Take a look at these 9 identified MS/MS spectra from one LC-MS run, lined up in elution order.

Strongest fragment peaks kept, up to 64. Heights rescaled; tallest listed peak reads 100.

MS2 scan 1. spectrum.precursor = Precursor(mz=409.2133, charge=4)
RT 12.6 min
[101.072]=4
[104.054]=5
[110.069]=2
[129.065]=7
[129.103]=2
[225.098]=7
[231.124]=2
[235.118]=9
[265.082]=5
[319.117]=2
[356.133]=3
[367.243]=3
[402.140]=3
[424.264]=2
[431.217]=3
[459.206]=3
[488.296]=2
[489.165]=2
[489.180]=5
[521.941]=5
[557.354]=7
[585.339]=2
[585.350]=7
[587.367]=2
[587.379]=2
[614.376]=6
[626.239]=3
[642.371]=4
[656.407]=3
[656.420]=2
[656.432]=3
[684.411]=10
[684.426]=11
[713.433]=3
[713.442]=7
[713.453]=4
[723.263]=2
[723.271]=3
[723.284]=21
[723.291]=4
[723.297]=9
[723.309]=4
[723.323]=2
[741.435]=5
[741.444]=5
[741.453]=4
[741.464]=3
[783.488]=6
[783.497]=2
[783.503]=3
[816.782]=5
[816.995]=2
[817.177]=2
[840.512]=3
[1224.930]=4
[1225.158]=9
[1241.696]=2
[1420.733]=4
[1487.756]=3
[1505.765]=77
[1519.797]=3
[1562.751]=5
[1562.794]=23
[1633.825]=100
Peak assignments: [(265.082, "y2"), (402.140, "y3"), (489.180, "y4"), (626.239, "y5"), (723.291, "y6"), (1505.765, "y13"), (1562.794, "y14"), (129.065, "b2"), (713.433, "b7"), (1487.756, "y13-H2O"), (101.072, "a2"), (1633.825, "p"), (367.243, "internal PIR"), (424.264, "internal GPIR"), (459.206, "internal PHSH"), (488.296, "internal IRAF"), (585.350, "internal PIRAF"), (684.426, "internal PIRAFV"), (104.054, "immonium M"), (110.069, "immonium H")]
Assignment: AGPIRAFVVPHSHMD, 99%

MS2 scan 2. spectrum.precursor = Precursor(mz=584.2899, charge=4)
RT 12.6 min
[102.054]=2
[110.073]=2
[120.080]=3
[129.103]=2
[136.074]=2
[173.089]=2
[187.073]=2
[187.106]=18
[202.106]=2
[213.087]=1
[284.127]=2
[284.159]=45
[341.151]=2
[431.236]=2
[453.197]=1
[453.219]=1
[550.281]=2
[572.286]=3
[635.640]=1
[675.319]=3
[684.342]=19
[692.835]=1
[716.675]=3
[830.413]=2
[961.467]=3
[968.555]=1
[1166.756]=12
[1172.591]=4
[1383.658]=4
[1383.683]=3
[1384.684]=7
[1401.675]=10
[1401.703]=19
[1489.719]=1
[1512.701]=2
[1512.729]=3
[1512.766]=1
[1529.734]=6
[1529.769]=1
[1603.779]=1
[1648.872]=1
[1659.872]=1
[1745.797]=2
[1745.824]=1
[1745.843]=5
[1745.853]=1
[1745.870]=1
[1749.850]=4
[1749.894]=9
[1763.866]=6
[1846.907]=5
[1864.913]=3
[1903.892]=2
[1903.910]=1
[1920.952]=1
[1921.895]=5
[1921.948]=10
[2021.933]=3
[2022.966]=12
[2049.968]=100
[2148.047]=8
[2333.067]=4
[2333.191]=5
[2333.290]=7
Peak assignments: [(187.106, "y2"), (284.159, "y3"), (572.286, "b5"), (1401.703, "b12"), (1529.769, "b13"), (1763.866, "b15"), (1864.913, "b16"), (1921.948, "b17"), (961.467, "b17++"), (684.342, "b18+++"), (2148.047, "b19"), (716.675, "b19+++"), (1745.824, "y16-NH3"), (284.127, "b3-NH3"), (1172.591, "b10-NH3"), (1383.683, "b12-H2O"), (1384.684, "b12-NH3"), (692.835, "b12-NH3++"), (1512.729, "b13-NH3"), (830.413, "b14-NH3++"), (1745.843, "b15-H2O"), (1846.907, "b16-H2O"), (1903.910, "b17-H2O"), (187.073, "internal GE"), (213.087, "internal PD"), (341.151, "internal PDQ"), (102.054, "immonium E"), (120.080, "immonium F")]
Assignment: SRGRDLNRSFPDQFSTGEPPA, 90%

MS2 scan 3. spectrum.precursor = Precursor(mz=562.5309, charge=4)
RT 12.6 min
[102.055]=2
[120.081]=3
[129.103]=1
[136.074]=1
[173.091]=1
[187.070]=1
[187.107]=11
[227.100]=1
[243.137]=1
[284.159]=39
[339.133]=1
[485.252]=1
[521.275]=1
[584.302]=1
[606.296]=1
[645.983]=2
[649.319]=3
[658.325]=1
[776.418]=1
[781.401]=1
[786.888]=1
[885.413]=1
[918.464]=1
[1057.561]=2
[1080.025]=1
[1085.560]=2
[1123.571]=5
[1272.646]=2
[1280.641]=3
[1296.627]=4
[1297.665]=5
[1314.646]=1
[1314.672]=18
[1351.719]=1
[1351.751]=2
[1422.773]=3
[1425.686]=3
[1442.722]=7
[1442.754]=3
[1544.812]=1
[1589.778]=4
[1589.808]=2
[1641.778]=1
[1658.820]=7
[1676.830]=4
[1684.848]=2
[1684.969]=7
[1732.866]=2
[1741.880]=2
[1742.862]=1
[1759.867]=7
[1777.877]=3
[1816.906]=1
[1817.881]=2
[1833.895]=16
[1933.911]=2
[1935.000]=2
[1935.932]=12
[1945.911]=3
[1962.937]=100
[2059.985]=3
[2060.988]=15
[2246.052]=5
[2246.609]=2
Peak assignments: [(187.107, "y2"), (284.159, "y3"), (658.325, "y7"), (485.252, "b4"), (243.137, "b4++"), (1314.672, "b11"), (1442.722, "b12"), (1589.808, "b13"), (1676.830, "b14"), (1777.877, "b15"), (2060.988, "b18"), (1085.560, "b9-NH3"), (1296.627, "b11-H2O"), (1297.665, "b11-NH3"), (649.319, "b11-NH3++"), (1425.686, "b12-NH3"), (786.888, "b13-NH3++"), (1658.820, "b14-H2O"), (1759.867, "b15-H2O"), (1816.906, "b16-H2O"), (1817.881, "b16-NH3"), (1945.911, "b17-H2O"), (187.070, "internal GE"), (227.100, "internal EP"), (102.055, "immonium E"), (120.081, "immonium F")]
Assignment: RGRDLNRSFPDQFSTGEPPA, 90%

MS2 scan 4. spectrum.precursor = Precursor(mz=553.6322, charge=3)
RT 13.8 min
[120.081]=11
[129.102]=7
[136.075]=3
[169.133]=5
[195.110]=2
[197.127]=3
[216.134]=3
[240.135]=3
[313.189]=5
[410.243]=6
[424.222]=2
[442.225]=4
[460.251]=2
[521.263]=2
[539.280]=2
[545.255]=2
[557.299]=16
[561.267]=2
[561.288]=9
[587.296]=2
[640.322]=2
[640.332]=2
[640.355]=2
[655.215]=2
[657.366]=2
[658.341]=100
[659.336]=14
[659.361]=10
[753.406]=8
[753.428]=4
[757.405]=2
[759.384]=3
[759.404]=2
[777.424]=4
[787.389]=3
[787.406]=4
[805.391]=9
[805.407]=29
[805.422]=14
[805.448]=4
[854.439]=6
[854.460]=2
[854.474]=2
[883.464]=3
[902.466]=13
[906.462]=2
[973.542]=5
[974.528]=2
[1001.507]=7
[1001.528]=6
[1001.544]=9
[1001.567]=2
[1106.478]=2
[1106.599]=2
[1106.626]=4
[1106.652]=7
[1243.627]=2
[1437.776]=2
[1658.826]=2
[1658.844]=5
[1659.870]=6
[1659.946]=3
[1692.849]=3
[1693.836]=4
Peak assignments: [(561.288, "y5"), (757.405, "y7"), (854.460, "y8"), (545.255, "b5"), (658.341, "b6"), (805.407, "b7"), (902.466, "b8"), (1001.528, "b9"), (640.332, "b6-H2O"), (973.542, "a9"), (1658.844, "p"), (169.133, "internal PV-CO"), (195.110, "internal PP"), (197.127, "internal PV"), (216.134, "internal SK"), (313.189, "internal PSK"), (410.243, "internal PPSK"), (442.225, "internal PSKE"), (539.280, "internal PPSKE"), (120.081, "immonium F"), (659.336, "b6 isotope"), (1659.870, "p isotope")]
Assignment: AKEESLFPVPPSKET, 90%

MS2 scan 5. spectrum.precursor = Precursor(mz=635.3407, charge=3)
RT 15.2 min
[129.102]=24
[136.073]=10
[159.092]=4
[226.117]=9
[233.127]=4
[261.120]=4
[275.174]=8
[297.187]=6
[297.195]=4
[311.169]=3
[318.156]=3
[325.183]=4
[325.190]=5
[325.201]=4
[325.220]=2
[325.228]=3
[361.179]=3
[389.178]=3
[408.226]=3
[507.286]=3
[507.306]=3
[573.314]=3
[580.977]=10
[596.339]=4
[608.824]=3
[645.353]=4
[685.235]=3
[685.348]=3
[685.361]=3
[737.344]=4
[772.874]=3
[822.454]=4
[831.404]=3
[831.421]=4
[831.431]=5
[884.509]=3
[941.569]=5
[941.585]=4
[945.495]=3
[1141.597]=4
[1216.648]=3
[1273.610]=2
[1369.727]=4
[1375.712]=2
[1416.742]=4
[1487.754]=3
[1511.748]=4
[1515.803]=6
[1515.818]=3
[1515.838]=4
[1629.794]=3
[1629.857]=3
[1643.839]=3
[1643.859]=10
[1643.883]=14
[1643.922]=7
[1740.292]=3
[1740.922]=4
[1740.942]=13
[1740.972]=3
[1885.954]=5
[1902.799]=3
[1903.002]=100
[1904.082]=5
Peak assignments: [(275.174, "y3"), (645.353, "y7"), (831.421, "y9"), (573.314, "y11++"), (1216.648, "y12"), (608.824, "y12++"), (1416.742, "y14"), (1515.818, "y15"), (1643.883, "y17"), (822.454, "y17++"), (1740.922, "y18"), (580.977, "y18+++"), (261.120, "b2"), (318.156, "b3"), (389.178, "b4"), (945.495, "b9"), (1629.857, "b16"), (233.127, "a2"), (226.117, "internal PGA"), (325.190, "internal PGAV"), (325.228, "internal PVK"), (136.073, "immonium Y"), (159.092, "immonium W")]
Assignment: YPGAVTVAWKADSSPVKAG, 99%

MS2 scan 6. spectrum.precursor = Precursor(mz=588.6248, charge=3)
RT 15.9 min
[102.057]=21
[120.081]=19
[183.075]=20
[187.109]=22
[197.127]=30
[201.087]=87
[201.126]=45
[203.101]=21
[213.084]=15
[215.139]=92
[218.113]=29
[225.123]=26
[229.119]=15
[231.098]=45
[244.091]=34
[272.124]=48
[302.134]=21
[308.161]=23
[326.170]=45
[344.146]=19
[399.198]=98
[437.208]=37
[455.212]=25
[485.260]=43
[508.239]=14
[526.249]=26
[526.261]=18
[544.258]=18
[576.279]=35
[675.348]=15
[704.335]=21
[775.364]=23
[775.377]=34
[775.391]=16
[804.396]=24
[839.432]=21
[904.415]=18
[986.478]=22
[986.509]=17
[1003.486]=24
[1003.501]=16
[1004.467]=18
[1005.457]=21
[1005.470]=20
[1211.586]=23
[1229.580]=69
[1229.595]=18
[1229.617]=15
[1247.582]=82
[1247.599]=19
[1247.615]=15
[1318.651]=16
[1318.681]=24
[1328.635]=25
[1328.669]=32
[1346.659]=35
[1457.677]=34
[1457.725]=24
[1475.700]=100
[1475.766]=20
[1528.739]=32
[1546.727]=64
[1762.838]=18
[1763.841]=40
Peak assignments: [(218.113, "y2"), (544.258, "b5"), (1247.582, "b11"), (1346.659, "b12"), (1475.700, "b13"), (1546.727, "b14"), (201.087, "y2-NH3"), (272.124, "y3-NH3"), (225.123, "b2-H2O"), (326.170, "b3-H2O"), (455.212, "b4-H2O"), (526.249, "b5-H2O"), (839.432, "b8-H2O"), (986.509, "b9-H2O"), (1229.580, "b11-H2O"), (1328.635, "b12-H2O"), (1457.677, "b13-H2O"), (1528.739, "b14-H2O"), (102.057, "a1"), (215.139, "a2"), (1318.651, "a12"), (1763.841, "p"), (201.126, "internal VE-CO"), (203.101, "internal TE-CO"), (213.084, "internal TE-H2O"), (229.119, "internal VE"), (231.098, "internal TE"), (244.091, "internal QD"), (302.134, "internal TEA"), (344.146, "internal DVE"), (120.081, "immonium F")]
Assignment: ELTEAQKGFQDVEAQA, 90%

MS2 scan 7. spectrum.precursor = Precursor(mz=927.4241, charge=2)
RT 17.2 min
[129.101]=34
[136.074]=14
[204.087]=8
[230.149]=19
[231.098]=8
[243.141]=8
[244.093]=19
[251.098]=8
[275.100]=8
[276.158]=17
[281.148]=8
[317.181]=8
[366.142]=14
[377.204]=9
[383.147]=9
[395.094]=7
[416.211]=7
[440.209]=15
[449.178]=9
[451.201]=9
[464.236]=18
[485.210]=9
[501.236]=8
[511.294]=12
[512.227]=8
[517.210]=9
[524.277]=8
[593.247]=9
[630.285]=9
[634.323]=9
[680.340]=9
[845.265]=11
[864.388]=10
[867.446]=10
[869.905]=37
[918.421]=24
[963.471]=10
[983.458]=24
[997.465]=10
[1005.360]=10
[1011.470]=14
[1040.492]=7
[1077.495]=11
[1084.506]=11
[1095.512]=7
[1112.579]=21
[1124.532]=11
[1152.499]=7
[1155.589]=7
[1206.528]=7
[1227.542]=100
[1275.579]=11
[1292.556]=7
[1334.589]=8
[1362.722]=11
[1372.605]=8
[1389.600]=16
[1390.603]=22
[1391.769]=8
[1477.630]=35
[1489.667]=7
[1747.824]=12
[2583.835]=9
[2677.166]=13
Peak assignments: [(276.158, "y2"), (377.204, "y3"), (464.236, "y4"), (1077.495, "y9"), (869.905, "y14++"), (244.093, "b2"), (501.236, "b4"), (630.285, "b5"), (864.388, "b7"), (1011.470, "b8"), (1227.542, "b10"), (1390.603, "b11"), (1477.630, "b12"), (1206.528, "y10-H2O"), (1372.605, "b11-H2O"), (983.458, "a8"), (918.421, "p-H2O++"), (230.149, "internal TK"), (231.098, "internal TE"), (317.181, "internal STK"), (136.074, "immonium Y")]
Assignment: DQRTEFSFTDYSTKE, 99%

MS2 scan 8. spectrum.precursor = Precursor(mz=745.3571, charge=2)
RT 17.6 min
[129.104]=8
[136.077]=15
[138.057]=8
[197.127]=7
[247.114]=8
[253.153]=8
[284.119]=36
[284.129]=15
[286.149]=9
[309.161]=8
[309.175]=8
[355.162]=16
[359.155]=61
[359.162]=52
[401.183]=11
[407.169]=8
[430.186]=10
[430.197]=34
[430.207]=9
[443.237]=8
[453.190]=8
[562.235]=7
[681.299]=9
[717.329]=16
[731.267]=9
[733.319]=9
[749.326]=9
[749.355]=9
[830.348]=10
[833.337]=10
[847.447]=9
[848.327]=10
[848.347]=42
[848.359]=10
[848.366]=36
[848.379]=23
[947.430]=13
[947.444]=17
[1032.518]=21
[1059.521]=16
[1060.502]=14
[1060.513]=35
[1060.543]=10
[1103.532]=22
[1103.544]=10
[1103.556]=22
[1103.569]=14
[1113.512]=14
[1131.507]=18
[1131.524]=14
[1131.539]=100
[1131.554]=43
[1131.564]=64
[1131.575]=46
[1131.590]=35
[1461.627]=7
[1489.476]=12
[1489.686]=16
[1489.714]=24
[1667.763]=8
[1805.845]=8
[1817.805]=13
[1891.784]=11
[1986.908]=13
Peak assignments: [(359.155, "y4"), (430.197, "y5"), (1032.518, "y10"), (286.149, "b2"), (401.183, "b3"), (733.319, "b6"), (848.359, "b7"), (947.430, "b8"), (1060.502, "b9"), (1131.539, "b10"), (830.348, "b7-H2O"), (1113.512, "b10-H2O"), (1103.544, "a10"), (1489.686, "p"), (284.129, "internal PGE"), (355.162, "internal APGE")]
Assignment: ERDGFQDVLAPGEG, 99%

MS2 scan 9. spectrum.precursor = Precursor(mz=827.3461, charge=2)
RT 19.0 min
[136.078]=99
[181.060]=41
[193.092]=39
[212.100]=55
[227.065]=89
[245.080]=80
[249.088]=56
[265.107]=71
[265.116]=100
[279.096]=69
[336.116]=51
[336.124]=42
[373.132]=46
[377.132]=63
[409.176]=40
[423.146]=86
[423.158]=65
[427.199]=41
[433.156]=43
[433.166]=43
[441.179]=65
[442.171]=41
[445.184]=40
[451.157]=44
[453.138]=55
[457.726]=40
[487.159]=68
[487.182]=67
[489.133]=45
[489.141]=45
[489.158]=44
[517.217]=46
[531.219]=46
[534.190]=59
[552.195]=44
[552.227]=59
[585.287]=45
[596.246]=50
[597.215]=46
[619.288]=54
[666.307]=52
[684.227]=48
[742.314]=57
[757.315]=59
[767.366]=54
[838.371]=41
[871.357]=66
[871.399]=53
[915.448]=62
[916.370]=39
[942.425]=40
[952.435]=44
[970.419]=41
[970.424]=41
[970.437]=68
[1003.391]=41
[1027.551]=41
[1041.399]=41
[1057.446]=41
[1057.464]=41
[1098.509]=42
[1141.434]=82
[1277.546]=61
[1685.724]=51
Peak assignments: [(377.132, "y3"), (597.215, "y5"), (1041.399, "y9"), (212.100, "b2"), (427.199, "b5"), (742.314, "b7"), (871.357, "b8"), (970.424, "b9"), (1057.464, "b10"), (1277.546, "b12"), (245.080, "y2-NH3"), (409.176, "b5-H2O"), (596.246, "b6-NH3"), (952.435, "b9-H2O"), (942.425, "a9"), (336.116, "internal GYD"), (423.146, "internal SGYD"), (136.078, "immonium Y")]
Assignment: NPASGWEEVSGYDEN, 99%

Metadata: The sample analysed here came from Homo sapiens. Conditions of this sample: run type: fraction series; strain: IHW09061; material: HLA-homozygous B lymphoblastoid cells; medium: RPMI with 15% fetal bovine serum and sodium pyruvate; extract: HLA-DQ-bound peptides (SPVL3 antibody affinity eluate); fraction: RP-HPLC fraction 20. Measurement was carried out with no protease digestion. Acquisition instrument: TripleTOF 5600.